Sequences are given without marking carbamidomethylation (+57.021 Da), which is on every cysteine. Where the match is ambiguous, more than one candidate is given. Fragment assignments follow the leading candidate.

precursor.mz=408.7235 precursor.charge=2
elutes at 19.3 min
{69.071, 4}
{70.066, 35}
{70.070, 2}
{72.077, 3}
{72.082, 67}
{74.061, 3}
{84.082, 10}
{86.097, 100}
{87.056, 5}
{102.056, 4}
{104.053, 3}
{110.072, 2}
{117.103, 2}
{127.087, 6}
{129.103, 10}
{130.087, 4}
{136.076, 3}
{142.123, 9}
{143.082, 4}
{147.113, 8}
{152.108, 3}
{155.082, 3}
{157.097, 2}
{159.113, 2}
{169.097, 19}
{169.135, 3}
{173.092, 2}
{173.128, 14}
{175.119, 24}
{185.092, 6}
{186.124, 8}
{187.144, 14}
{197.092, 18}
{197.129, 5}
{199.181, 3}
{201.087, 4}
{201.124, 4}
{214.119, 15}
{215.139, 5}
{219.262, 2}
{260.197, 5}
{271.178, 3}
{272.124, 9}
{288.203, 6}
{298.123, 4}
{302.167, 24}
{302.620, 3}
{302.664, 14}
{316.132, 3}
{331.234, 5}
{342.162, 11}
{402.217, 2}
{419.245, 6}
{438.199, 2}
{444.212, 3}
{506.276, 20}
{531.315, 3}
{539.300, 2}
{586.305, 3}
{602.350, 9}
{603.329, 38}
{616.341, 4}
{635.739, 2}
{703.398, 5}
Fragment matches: 175.119 [y1], 288.203 [y2], 419.245 [y3], 506.276 [y4], 603.329 [y5], 302.167 [y5++], 214.119 [b2], 271.178 [y2-NH3], 402.217 [y3-NH3], 586.305 [y5-NH3], 197.092 [b2-NH3], 186.124 [a2], 157.097 [int PS-CO], 185.092 [int PS], 298.123 [int PSM-H2O], 316.132 [int PSM], 70.066 [imm P], 72.082 [imm V], 86.097 [imm L/I], 87.056 [imm N], 104.053 [imm M]
Match: VNPSMLR (confident, 99%)
Chemical formula: C34H61N11O10S
Calculated mass: 815.4324 Da
Intensity explained: 62%
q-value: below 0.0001
Source protein: Uridine diphosphate glucose pyrophosphatase NUDT14 (EmuJ_000412700, A0A068Y1H8)
Residues: 318-324
Neutral mass: 815.432 Da
Residues the ladder does not order: V1-N2

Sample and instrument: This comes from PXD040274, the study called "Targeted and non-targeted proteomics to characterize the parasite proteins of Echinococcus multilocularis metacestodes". Organism(s): Echinococcus multilocularis. The sample: material: metacestode vesicle tissue; method: nanoLC C18, Q Exactive, data-dependent label-free. The peptides come from proteins digested with trypsin. Fragmentation mode: HCD.